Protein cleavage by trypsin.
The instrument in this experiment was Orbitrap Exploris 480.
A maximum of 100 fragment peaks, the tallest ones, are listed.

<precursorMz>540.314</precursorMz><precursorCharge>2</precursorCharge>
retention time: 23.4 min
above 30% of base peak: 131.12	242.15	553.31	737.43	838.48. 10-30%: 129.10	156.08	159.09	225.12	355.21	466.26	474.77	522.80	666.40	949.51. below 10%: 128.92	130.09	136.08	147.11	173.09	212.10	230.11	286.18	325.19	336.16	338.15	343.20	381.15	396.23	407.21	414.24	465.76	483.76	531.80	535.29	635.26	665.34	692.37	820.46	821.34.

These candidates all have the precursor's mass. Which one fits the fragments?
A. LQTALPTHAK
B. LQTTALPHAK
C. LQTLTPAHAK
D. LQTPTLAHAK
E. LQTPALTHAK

A
Number of matched b and y ions: 10 for A, 7 for B, 7 for C, 7 for D and 7 for E.

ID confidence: very strong
Fragment ions: 838.48 y8 | 553.31 y5 | 242.15 b2 | 737.43 y7 | 666.40 y6 | 225.12 b2-17 | 474.77 y9-18^2 | 355.21 y3 | 129.10 y1-18 | 949.51 y9-17 | 147.11 y1 | 820.46 y8-18 | 173.09 internal TA | 230.11 internal QT | 212.10 internal QT-18 | 535.29 y5-18 | 407.21 internal PTHA | 286.18 internal TAL | 325.19 b3-18 | 336.16 internal PTH | 414.24 b4 | 130.09 y1-17 | 396.23 b4-18 | 343.20 b3 | 531.80 p-17^2 | 483.76 y9^2